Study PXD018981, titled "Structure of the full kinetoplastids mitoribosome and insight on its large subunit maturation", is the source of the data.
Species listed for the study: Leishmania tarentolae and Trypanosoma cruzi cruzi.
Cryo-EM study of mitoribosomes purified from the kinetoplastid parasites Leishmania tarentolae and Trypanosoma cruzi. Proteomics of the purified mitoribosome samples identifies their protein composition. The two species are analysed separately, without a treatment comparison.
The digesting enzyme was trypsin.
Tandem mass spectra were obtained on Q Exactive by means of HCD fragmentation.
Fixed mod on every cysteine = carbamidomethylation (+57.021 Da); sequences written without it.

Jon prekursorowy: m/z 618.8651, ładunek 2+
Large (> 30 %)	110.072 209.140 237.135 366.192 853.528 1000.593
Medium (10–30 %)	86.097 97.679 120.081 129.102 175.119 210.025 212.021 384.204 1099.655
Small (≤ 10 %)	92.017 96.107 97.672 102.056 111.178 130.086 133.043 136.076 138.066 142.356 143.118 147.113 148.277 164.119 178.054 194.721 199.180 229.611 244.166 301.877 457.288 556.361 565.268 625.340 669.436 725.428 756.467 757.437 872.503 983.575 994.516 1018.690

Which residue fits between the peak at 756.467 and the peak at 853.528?
Spacing 97.061 -> proline (P), residue mass 97.053.

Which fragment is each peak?
147.113 -> y1 | 244.166 -> y2 | 457.288 -> y4 | 556.361 -> y5 | 669.436 -> y6 | 756.467 -> y7 | 853.528 -> y8 | 1000.593 -> y9 | 1099.655 -> y10 | 237.135 -> b2 | 384.204 -> b3 | 129.102 -> y1-H2O | 130.086 -> y1-NH3 | 983.575 -> y9-NH3 | 366.192 -> b3-H2O | 209.140 -> a2 | 86.097 -> imm. L/I | 110.072 -> imm. H | 120.081 -> imm. F

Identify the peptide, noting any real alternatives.
HVFPSIVGRPK
ID confidence: 99%

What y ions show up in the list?
y1, y2, y4, y5, y6, y7, y8, y9 and y10.